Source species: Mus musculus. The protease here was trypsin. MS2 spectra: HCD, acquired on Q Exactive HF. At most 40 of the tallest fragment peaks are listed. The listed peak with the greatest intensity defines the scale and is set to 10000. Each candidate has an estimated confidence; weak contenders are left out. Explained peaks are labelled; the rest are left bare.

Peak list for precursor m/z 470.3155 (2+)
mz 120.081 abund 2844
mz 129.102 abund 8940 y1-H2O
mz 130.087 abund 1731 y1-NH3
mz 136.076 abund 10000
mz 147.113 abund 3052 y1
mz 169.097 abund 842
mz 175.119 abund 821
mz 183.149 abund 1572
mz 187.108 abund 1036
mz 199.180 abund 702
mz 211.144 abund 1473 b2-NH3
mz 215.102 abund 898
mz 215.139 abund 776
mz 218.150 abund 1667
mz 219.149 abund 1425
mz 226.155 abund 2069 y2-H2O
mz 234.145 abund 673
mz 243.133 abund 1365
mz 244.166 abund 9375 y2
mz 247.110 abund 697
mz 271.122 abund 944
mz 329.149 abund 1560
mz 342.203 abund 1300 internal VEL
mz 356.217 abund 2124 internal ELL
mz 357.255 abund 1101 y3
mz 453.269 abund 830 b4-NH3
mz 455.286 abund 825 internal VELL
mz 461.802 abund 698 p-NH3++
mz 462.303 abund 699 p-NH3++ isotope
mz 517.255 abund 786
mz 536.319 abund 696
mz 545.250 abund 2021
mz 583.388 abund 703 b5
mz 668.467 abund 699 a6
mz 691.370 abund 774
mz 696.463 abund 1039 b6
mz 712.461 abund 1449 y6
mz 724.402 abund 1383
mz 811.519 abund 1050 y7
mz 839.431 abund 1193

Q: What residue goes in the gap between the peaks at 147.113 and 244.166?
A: Taking the difference yields 97.053, in agreement with proline (P), residue mass 97.053.

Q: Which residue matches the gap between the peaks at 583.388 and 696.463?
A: gap=113.075; residue=leucine or isoleucine (L/I); residue mass=113.084

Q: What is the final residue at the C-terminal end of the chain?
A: Residue: lysine (K).

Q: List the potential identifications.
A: KVELLLPK [almost certain, 99%]

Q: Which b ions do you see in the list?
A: b5 and b6.

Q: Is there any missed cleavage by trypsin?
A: 1; cleavage was missed after K1.

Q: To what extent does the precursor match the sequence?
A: A theoretical m/z of 470.3155 puts the error at 0.0 ppm.

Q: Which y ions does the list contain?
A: y1, y2, y3, y6 and y7.